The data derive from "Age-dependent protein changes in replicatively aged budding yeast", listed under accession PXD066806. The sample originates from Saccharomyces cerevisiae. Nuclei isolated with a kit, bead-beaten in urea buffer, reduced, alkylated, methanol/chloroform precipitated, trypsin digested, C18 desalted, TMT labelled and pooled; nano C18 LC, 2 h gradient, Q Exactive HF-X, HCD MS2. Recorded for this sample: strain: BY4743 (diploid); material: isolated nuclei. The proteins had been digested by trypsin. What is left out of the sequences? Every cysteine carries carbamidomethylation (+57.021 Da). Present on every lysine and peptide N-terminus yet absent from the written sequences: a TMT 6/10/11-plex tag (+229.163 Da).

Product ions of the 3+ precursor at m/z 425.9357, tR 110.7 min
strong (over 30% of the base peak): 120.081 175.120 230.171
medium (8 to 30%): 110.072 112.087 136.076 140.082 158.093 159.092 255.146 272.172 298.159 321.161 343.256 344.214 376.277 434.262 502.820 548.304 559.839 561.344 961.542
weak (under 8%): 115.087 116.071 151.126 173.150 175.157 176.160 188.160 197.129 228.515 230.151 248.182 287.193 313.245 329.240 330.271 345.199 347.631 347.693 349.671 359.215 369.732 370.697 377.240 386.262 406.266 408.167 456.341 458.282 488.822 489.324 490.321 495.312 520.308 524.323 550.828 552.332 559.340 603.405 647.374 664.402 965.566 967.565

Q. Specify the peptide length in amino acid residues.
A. Its length is 7 residues.

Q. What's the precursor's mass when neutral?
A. First m/z − 1.00728, then × 3: 1274.785 Da.

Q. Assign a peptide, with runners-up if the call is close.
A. GFNVKPR, confident

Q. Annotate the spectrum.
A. R-NH3 immonium = 112.087; F immonium = 120.081; y1-NH3 = 158.093; y1 = 175.120; intact tag = 230.171; y2-NH3 = 255.146; y2 = 272.172; b1 = 287.193; a2 = 406.266; b2 = 434.262; y6^2 = 495.312; b5^2 = 502.820; a3 = 520.308; b3 = 548.304; b4 = 647.374

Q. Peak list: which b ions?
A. b1, b2, b3, b4 and b5.

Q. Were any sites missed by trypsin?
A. No, none.